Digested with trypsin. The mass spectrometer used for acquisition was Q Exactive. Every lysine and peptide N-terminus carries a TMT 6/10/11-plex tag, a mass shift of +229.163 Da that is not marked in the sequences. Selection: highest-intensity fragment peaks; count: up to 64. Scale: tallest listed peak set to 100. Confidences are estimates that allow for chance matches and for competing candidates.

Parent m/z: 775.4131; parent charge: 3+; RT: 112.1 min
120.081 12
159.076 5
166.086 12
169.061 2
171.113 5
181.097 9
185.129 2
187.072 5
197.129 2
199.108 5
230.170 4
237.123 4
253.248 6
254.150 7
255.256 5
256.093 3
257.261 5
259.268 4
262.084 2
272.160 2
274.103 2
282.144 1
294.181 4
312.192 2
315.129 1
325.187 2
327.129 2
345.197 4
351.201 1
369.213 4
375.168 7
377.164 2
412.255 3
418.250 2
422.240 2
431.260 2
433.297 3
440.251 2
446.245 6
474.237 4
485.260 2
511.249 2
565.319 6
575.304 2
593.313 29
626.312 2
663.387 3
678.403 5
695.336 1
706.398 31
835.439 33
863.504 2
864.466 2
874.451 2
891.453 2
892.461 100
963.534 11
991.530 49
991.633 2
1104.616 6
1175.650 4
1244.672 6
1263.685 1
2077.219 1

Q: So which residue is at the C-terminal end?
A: Phenylalanine, i.e. F.

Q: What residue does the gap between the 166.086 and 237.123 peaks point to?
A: Observed difference: 71.037. Matching residue: alanine (A). Residue mass: 71.037.

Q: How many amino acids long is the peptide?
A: Residue count: 21.

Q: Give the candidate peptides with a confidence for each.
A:
1. DTFLEGVLASLPTLGAGESAF [very high]

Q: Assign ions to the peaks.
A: b6 (892.461), b7 (991.530), b5 (835.439), b4 (706.398), b3 (593.313), y1 (166.086), immonium F (120.081), a7 (963.534), internal PT-H2O (181.097), internal LAS-H2O (254.150), b10-H2O (1244.672), b8 (1104.616), b2 (446.245), a3 (565.319), internal PT (199.108), internal AS (159.076), internal EG (187.072), a4 (678.403), internal LG (171.113), cleaved tag (230.170), internal LPT-H2O (294.181), y2 (237.123), b9 (1175.650), b1 (345.197), internal ASLP (369.213), internal GES-H2O (256.093), internal LAS (272.160), internal LPT (312.192), b3-H2O (575.304), b6-H2O (874.451), internal LA (185.129), a2 (418.250), a6 (864.466), internal GES (274.103), internal EG-H2O (169.061), internal PTLGA (440.251), internal GAGE (315.129)

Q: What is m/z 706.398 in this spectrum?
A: Peak m/z 706.398 -> b4: the first 4 residues (DTFL), charge 1+.

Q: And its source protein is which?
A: Seed linoleate 9S-lipoxygenase-2 (LOX1.2, P14856, Pisum sativum), residues 87 to 107 (other genes whose proteins hold it: 1).

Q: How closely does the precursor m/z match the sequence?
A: Calc. m/z 775.4123, error +1.0 ppm.